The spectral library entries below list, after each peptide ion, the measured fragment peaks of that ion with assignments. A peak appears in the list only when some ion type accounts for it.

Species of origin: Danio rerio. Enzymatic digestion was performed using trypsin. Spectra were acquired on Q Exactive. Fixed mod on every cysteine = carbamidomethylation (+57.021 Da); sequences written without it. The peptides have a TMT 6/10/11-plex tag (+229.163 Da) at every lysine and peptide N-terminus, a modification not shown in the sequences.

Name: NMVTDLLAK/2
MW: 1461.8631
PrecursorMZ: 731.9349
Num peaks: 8
230.171 100 whole tag
344.214 21 b1
376.276 53 y1
447.312 11 y2
475.254 11 b2
673.481 19 y4
790.400 37 b5
903.474 7 b6
Confidence in the match: firm

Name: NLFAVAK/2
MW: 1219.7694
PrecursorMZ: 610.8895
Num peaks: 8
230.171 100 whole tag
344.214 50 b1
376.276 23 y1
447.314 18 y2
457.298 16 b2
617.419 17 y4
675.404 51 b4
774.466 15 b5
Confidence in the match: firm